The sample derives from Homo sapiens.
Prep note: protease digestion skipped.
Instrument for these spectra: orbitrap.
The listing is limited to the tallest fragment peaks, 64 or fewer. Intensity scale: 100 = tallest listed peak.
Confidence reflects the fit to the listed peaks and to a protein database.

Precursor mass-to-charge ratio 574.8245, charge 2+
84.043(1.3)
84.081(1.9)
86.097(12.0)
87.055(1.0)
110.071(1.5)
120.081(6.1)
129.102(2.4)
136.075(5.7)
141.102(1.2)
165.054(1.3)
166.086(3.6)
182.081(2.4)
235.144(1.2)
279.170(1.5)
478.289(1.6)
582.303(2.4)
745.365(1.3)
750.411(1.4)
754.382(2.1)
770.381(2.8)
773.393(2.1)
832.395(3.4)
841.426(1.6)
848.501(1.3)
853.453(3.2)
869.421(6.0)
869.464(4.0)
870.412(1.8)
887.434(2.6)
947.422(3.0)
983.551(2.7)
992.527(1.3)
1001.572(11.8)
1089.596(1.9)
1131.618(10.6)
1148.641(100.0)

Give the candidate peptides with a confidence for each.
RLEERSVLF
Posterior probability: 0.99

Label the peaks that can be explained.
- p, 1148.641
- immonium L/I, 86.097
- immonium F, 120.081
- y1, 166.086
- b7-NH3, 853.453
- b8, 983.551
- b6-NH3, 754.382
- y2, 279.170
- y6, 750.411
- y8, 992.527
- immonium E-H2O, 84.043

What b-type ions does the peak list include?
b8.

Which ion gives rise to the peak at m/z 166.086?
m/z 166.086: y1, the last residue (F), charge 1+.